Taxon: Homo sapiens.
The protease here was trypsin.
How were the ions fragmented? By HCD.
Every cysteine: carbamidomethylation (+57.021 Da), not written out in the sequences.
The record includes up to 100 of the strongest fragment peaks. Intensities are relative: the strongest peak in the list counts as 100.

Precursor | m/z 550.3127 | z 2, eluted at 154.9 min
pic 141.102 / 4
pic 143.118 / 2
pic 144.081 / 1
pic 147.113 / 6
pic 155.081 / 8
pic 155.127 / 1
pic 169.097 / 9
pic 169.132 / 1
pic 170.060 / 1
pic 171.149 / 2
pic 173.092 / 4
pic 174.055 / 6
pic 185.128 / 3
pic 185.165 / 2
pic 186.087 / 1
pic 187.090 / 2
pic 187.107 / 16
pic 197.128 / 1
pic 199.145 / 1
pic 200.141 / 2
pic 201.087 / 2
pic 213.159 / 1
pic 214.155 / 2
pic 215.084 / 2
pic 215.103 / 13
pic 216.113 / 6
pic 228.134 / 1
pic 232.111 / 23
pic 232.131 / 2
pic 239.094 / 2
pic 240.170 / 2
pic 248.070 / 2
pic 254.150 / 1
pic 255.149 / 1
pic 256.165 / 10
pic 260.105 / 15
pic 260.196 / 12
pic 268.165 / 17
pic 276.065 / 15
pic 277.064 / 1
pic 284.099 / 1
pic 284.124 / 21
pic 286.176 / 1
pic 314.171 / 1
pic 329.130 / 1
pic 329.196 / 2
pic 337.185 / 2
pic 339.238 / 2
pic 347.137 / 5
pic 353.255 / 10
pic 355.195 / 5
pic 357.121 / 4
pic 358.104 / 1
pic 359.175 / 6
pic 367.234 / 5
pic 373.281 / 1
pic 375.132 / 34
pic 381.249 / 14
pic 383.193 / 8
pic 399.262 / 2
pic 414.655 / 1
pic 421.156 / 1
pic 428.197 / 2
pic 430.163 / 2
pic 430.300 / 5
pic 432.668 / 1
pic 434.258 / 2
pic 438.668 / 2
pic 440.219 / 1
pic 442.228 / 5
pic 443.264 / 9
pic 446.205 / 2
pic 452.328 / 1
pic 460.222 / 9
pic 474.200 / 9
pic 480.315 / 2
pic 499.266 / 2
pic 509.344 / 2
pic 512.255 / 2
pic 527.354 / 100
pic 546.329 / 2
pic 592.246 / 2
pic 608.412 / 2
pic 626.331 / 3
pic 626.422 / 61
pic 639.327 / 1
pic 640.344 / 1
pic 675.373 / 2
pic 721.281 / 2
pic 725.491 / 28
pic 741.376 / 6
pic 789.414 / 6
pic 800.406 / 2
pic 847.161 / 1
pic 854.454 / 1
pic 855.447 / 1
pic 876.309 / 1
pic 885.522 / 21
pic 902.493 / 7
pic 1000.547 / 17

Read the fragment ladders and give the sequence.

For the precursor at m/z 550.3127 in charge state 2+, the neutral mass is 1098.611 Da.

The y series is read from the C-terminus and starts from water plus a proton (19.018):
y1 147.113: +128.095 = K
y2 260.196: +113.083 = L/I
y3 373.281: +113.085 = L/I
y4 430.300: +57.019 = G
y5 527.354: +97.054 = P
y6 626.422: +99.068 = V
y7 725.491: +99.069 = V
y8 885.522: +160.031 = C(+57.02)
y9 1000.547: +115.025 = perhaps D
Subtract the last y ion from the whole peptide (MH+): 99.07 = V

b ladder from the N-terminus, baseline proton = 1.007:
b2 215.103: +214.096 = a gap (could be D + V, in either order)
b3 375.132: +160.029 = C(+57.02)
b4 474.200: +99.068 = V

What the steps support is V[gap 115.025]CVVPGLLK; they leave the rest open. L = Leu or Ile.

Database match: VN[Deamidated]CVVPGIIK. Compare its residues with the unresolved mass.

115.025 Da is N[Deamidated], whose residues add up to 115.027.
Peptide mass: 1098.611 Da (calculated).

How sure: 0.99
Peak assignments: 147.113 y1; 155.081 int. PG; 169.132 int. VP-CO; 171.149 int. VV-CO; 187.107 a2; 197.128 int. VP; 199.145 int. VV; 215.103 b2; 232.111 int. CV-CO; 248.070 int. N[Deamidated]C-CO; 254.150 int. VPG; 260.105 int. CV; 260.196 y2; 268.165 int. PGI; 276.065 int. N[Deamidated]C; 347.137 a3; 357.121 b3-H2O; 358.104 b3-NH3; 359.175 int. CVV; 367.234 int. VPGI; 373.281 y3; 375.132 b3; 381.249 int. PGII; 430.300 y4; 443.264 y8++; 446.205 a4; 474.200 b4; 527.354 y5; 626.422 y6; 725.491 y7; 885.522 y8; 1000.547 y9